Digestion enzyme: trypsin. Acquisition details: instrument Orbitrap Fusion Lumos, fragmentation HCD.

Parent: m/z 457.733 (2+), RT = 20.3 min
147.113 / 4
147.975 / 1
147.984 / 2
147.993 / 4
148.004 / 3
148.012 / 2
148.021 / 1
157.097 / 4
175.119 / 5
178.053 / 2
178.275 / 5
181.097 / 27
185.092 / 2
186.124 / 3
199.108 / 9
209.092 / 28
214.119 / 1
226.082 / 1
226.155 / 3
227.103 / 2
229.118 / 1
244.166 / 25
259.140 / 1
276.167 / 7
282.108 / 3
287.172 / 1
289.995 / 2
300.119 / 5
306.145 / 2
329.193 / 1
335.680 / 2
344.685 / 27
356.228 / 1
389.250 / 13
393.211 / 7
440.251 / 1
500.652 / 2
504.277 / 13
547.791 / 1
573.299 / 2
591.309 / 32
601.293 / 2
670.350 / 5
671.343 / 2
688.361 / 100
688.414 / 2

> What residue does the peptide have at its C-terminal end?
Arginine (R)

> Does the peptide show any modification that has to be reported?
No, nothing to report.

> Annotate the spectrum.
y1 +R	175.119
y2 +T	276.167
y3 +L	389.250
y4 +D	504.277
y5 +S	591.309
y6 +P	688.361
y6^2	344.685
y7^2 +P	393.211
b2 +EP	227.103
y2-NH3	259.140
y5-H2O	573.299
y6-H2O	670.350
y6-H2O^2	335.680
b2-H2O	209.092
b3-H2O	306.145
a2	199.108
int PS-CO	157.097
int PS	185.092
int DL	229.118
int PSD-H2O	282.108
int PSD	300.119

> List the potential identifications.
EPPSDLTR
Assignment confidence: almost certain
Also possible: none

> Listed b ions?
b2.

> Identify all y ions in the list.
y1, y2, y3, y4, y5, y6 and y7.

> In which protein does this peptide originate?
HAUS augmin-like complex subunit 6 (HAUS6, Q7Z4H7, Homo sapiens), residues 948 to 955.

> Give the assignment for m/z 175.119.
m/z 175.119 is due to y1, that is, the last residue (R), charge 1+.